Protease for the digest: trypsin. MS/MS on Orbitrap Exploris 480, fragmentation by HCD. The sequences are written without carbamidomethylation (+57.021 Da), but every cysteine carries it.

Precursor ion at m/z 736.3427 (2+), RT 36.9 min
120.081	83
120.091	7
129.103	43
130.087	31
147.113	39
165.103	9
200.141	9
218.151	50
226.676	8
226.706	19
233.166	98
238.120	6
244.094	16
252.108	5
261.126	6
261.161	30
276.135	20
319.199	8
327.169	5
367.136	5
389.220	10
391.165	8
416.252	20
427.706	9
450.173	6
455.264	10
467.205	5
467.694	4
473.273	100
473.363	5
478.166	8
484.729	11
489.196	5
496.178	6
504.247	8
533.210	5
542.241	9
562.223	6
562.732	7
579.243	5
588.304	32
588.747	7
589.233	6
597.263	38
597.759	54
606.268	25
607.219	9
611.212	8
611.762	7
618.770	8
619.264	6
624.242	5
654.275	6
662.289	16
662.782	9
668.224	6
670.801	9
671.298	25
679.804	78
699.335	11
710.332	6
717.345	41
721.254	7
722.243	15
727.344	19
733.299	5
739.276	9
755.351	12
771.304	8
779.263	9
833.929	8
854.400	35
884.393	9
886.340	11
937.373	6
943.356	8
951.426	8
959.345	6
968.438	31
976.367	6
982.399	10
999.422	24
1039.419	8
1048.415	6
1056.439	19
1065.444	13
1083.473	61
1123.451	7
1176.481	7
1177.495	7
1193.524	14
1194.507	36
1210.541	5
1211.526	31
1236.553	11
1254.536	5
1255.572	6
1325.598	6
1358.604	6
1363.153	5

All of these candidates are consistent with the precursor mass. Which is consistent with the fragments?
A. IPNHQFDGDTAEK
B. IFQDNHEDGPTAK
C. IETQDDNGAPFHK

Pick B, IFQDNHEDGPTAK.

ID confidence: near certain
Fragment ions: 147.113 y1+; 218.151 y2+; 319.199 y3+; 416.252 y4+; 473.273 y5+; 588.304 y6+; 717.345 y7+; 854.400 y8+; 427.706 y8++; 484.729 y9++; 1083.473 y10+; 542.241 y10++; 1211.526 y11+; 606.268 y11++; 1358.604 y12+; 679.804 y12++; 261.161 b2+; 389.220 b3+; 504.247 b4+; 755.351 b6+; 884.393 b7+; 999.422 b8+; 1056.439 b9+; 1254.536 b11+; 129.103 y1-H2O+; 130.087 y1-NH3+; 200.141 y2-H2O+; 455.264 y5-H2O+; 699.335 y7-H2O+; 951.426 y9-NH3+; 1193.524 y11-H2O+; 1194.507 y11-NH3+; 597.263 y11-H2O++; 597.759 y11-NH3++; 670.801 y12-H2O++; 671.298 y12-NH3++; 982.399 b8-NH3+; 1039.419 b9-NH3+; 618.770 b11-H2O++; 619.264 b11-NH3++; 233.166 a2+; 727.344 parent-H2O++; 244.094 int(QD); 252.108 int(NH); 276.135 int(FQ); 327.169 int(GPTA); 367.136 int(DNH); 391.165 int(FQD); 496.178 int(DNHE); 120.081 imm. F